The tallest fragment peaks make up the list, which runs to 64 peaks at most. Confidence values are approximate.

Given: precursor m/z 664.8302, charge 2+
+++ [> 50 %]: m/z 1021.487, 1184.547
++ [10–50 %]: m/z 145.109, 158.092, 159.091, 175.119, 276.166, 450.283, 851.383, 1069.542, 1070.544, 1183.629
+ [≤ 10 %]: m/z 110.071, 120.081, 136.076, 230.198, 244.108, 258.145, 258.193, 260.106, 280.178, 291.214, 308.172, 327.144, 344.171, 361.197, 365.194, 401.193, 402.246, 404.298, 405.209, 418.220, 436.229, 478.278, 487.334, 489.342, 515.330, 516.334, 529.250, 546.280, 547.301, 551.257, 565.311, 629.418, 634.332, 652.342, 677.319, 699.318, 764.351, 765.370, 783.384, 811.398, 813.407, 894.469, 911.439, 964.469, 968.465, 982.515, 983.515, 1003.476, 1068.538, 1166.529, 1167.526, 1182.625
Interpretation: [+144.1021]-YGLSSMQGWR
Est. probability: 99%
Next best: none close
PTMs: an iTRAQ 4-plex tag on the N-terminus | Chemical formula: C56[13C]3H89N16[15N]O16S | Explained intensity: 54% | Cleavages seen: 9 of 9 | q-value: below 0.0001 | Precursor neutral mass: 1327.646 Da
Peak assignments: 136.076 is imm(Y) | 145.109 is intact tag | 158.092 is y1-17 | 159.091 is imm(W) | 175.119 is y1 | 244.108 is GW internal | 258.145 is GLS internal | 260.106 is MQ internal | 280.178 is a1 | 308.172 is b1 | 344.171 is y2-17 | 361.197 is y2 | 365.194 is b2 | 401.193 is y3-17 | 418.220 is y3 | 450.283 is a3 | 478.278 is b3 | 529.250 is y4-17 | 546.280 is y4 | 547.301 is b4-18 | 565.311 is b4 | 634.332 is b5-18 | 652.342 is b5 | 677.319 is y5 | 764.351 is y6 | 765.370 is b6-18 | 783.384 is b6 | 851.383 is y7 | 911.439 is b7 | 964.469 is y8 | 968.465 is b8 | 1003.476 is y9-18 | 1021.487 is y9

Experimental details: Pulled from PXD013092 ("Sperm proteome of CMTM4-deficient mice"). Sample: Mus musculus. The protease here was trypsin. Analysis was carried out on Q Exactive.